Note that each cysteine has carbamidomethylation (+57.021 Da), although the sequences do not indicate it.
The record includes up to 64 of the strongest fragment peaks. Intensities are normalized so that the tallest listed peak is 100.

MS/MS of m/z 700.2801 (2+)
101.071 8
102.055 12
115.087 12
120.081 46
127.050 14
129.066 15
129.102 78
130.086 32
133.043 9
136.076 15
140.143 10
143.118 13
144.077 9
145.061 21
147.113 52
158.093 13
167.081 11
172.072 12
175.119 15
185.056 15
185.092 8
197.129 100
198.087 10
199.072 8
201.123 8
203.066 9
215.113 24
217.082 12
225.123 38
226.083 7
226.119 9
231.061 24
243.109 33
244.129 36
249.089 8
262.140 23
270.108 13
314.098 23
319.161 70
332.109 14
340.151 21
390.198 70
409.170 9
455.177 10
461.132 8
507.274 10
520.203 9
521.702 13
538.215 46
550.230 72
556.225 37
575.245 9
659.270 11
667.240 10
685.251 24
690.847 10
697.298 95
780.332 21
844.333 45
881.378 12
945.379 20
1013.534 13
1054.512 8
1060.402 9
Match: [-17.0265]-QIDDTM[+15.9949]FCAGDK
Est. probability: 0.99
Close rivals: none in contention
Chemical formula: C57H86N14O23S2
Precursor mass error: +1.8 ppm
Share of listed intensity explained: 74%
Cleavages seen: 10 of 11
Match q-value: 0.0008
Protein match: Kallikrein-5 (KLK5, Q9Y337)
Measured neutral mass: 1398.546 Da
Annotated peaks:
101.071 8 Imm-Q
102.055 12 none
115.087 12 none
120.081 46 Imm-F
127.050 14 none
129.066 15 internal-AG
129.102 78 y1-H2O
130.086 32 y1-NH3
133.043 9 Imm-C(cam)
136.076 15 none
140.143 10 none
143.118 13 none
144.077 9 none
145.061 21 none
147.113 52 y1
158.093 13 none
167.081 11 none
172.072 12 none
175.119 15 none
185.056 15 none
185.092 8 none
197.129 100 a2
198.087 10 none
199.072 8 internal-DT-H2O
201.123 8 none
203.066 9 internal-DD-CO
215.113 24 none
217.082 12 internal-DT
225.123 38 b2
226.083 7 none
226.119 9 none
231.061 24 internal-DD
243.109 33 none
244.129 36 y2-H2O
249.089 8 internal-TM[+15.9949]
262.140 23 y2
270.108 13 none
314.098 23 internal-DDT-H2O
319.161 70 y3
332.109 14 internal-DDT
340.151 21 b3
390.198 70 y4
409.170 9 none
455.177 10 b4
461.132 8 none
507.274 10 none
520.203 9 none
521.702 13 y9-H2O++
538.215 46 b5-H2O
550.230 72 y5
556.225 37 b5
575.245 9 none
659.270 11 none
667.240 10 none
685.251 24 b6-H2O
690.847 10 none
697.298 95 y6
780.332 21 y7-CH4SO
844.333 45 y7
881.378 12 y8-CH4SO
945.379 20 y8
1013.534 13 none
1054.512 8 none
1060.402 9 y9

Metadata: Species: Homo sapiens. Sample details: material: skin stratum corneum (tape strip); clinical group: actinic keratosis lesion. Proteins were subjected to digestion with trypsin. How were the spectra acquired? On Q Exactive, using HCD.